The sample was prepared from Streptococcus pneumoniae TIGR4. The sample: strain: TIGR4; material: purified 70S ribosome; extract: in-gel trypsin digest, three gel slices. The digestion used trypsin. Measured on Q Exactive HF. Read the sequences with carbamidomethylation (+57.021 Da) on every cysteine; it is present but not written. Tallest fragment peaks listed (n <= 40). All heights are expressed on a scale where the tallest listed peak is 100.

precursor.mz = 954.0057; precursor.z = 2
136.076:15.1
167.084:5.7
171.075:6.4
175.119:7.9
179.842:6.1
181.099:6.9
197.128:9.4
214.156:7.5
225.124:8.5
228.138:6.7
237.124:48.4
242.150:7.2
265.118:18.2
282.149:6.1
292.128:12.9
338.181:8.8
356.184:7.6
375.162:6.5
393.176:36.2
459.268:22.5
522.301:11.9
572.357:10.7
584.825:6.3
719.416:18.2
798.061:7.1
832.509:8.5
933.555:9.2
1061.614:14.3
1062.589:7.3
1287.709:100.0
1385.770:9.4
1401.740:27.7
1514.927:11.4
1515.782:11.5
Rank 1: TYQLNPEQTLFLGGLGR, probability 99%
Modifications: none
Formula: C86H135N23O26
Calculated monoisotopic mass: 1905.9949 Da
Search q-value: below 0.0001
Protein match: GTP-binding protein (SP_1749, A0A0H2UR97)
Location: 251-267
What each peak is: y1 +R = 175.12, y5 = 459.27, y6 +L = 572.36, y7 +F = 719.42, y8 +L = 832.51, y9 +T = 933.56, y10 +Q = 1061.61, y12 +PE = 1287.71, y13 +N = 1401.74, b2 +TY = 265.12, b3 +Q = 393.18, y10-H2O^2 = 522.30, b3-H2O = 375.16, a2 = 237.12, int. QL-CO = 214.16, int. QL = 242.15, int. YQ = 292.13, immonium Y = 136.08